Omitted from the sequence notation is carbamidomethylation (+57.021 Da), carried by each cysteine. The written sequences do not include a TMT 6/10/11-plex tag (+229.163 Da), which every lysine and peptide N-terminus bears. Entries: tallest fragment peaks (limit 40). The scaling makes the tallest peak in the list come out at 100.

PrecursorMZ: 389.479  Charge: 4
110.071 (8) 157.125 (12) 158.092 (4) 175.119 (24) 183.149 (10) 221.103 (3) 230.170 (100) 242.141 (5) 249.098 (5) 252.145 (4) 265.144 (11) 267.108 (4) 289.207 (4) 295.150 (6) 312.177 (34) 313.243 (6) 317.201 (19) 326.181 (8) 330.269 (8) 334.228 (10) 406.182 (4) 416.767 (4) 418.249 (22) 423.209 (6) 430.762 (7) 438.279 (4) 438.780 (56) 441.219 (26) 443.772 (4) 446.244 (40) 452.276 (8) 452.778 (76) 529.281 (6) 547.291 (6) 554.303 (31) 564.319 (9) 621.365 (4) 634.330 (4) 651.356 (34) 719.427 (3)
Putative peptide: SETKPLEHR
How sure: secure
Modified residues: only the fixed ones | Calculated monoisotopic mass: 1553.8931 Da | Matched intensity: 74% | Bond coverage: 8 of 8 | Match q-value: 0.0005 | Protein match: Saccharopine dehydrogenase [NAD(+), L-lysine-forming] (CTHT_0060440, G0SF14) | Residues: 10-18 | Observed mass: 1553.887 Da
Fragment matches: 175.119 -> y1+, 312.177 -> y2+, 441.219 -> y3+, 554.303 -> y4+, 651.356 -> y5+, 326.181 -> y5++, 317.201 -> b1+, 446.244 -> b2+, 547.291 -> b3+, 452.778 -> b4++, 158.092 -> y1-NH3+, 295.150 -> y2-NH3+, 423.209 -> y3-H2O+, 634.330 -> y5-NH3+, 529.281 -> b3-H2O+, 443.772 -> b4-H2O++, 289.207 -> a1+, 418.249 -> a2+, 249.098 -> int. EH-H2O, 267.108 -> int. EH, 110.071 -> H immonium, 230.170 -> tag ion

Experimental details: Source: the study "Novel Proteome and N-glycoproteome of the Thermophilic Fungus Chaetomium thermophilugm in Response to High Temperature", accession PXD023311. This sample is of Thermochaetoides thermophila origin. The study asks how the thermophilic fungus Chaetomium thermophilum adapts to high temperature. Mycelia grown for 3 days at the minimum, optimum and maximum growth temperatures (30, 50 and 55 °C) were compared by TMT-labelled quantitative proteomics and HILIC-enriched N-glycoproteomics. Conditions of this sample: strain: CGMCC 3.17990; material: mycelium; medium: CCM medium; time: 3 days growth; temperature: 30, 50 and 55 °C mixed in one TMT set; fraction: 16. Proteins were cut into peptides with trypsin. Run on Q Exactive Plus, fragmented with HCD.